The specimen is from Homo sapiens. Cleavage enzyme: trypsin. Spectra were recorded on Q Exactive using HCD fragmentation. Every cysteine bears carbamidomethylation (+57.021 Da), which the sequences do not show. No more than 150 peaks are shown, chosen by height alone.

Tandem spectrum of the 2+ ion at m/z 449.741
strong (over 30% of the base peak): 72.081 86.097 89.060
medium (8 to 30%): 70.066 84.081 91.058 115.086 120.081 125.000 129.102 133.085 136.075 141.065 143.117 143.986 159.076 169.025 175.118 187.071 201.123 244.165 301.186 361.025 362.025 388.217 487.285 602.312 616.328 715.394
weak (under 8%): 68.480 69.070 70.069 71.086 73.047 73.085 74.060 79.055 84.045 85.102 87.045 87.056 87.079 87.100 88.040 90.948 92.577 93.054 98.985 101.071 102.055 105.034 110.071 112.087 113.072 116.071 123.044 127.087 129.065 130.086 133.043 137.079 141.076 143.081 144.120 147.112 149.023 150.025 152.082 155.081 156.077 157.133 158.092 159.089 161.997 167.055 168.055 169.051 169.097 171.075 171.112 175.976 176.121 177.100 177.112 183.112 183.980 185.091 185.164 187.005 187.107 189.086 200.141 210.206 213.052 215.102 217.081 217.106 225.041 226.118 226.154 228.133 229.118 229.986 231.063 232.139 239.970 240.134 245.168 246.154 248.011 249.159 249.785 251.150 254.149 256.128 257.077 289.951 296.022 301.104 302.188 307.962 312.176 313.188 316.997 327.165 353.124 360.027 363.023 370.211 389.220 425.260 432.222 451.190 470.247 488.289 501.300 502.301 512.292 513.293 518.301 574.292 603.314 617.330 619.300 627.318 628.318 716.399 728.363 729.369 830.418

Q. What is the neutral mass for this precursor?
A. 897.467 Da [(m/z − 1.00728) × 2].

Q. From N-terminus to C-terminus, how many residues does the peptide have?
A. Length: 8 residues.

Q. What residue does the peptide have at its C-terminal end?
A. That is arginine (R).

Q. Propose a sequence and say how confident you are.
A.
- GLTDSIHR [high, 99%]

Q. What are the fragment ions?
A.
m/z 175.118: y1
m/z 312.176: y2
m/z 425.260: y3
m/z 512.292: y4
m/z 627.318: y5
m/z 728.363: y6
m/z 171.112: b2
m/z 158.092: y1-NH3
m/z 254.149: b3-H2O
m/z 143.117: a2
m/z 244.165: a3
m/z 74.060: imm(T)
m/z 86.097: imm(L/I)
m/z 88.040: imm(D)
m/z 110.071: imm(H)
m/z 112.087: imm(R-NH3)
m/z 144.120: a2 isotope
m/z 176.121: y1 isotope
m/z 245.168: a3 isotope
m/z 513.293: y4 isotope
m/z 628.318: y5 isotope
m/z 729.369: y6 isotope